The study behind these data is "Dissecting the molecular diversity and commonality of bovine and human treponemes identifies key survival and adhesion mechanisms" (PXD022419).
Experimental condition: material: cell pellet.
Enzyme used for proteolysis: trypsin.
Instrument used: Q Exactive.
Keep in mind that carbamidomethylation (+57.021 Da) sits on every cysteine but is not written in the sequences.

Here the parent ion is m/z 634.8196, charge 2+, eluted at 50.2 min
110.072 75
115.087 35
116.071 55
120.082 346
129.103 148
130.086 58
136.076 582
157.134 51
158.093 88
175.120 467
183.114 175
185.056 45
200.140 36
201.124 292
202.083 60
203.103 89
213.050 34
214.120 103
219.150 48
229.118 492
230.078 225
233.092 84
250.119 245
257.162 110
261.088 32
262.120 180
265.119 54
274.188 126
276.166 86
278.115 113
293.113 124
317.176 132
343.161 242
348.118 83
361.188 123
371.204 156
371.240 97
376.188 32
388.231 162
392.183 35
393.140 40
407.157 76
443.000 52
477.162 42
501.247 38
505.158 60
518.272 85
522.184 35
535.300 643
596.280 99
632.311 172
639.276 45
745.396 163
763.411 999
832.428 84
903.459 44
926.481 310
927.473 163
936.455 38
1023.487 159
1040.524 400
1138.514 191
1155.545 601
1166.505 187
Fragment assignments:
mz,ion
120.082,imm. F
136.076,imm. Y
158.093,y1-NH3+
175.120,y1+
201.124,a2+
202.083,internal DN-CO
214.120,internal NV
229.118,b2+
230.078,internal DN
250.119,internal NY-CO
257.162,y2-NH3+
262.120,internal FN
265.119,internal YE-CO
274.188,y2+
278.115,internal NY
293.113,internal YE
343.161,b3+
361.188,internal VFN
371.204,y3-NH3+
376.188,internal EVF
388.231,y3+
392.183,internal YEV
393.140,internal DNY
407.157,internal NYE
518.272,y4-NH3+
522.184,internal DNYE
535.300,y4+
745.396,y6-H2O+
763.411,y6+
926.481,y7+
1023.487,y8-NH3+
1040.524,y8+
1138.514,y9-NH3+
1155.545,y9+
Sequences that fit:
- IDNYEVFNVR: confident
Mods: none
Elemental formula: C57H85N15O18
Calculated mass: 1267.6197 Da
Error: +3.9 ppm
Explained intensity: 77%
Cleavages seen: 8 of 9
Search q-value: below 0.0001
Neutral mass: 1267.625 Da
Order taken from the database: E5-V6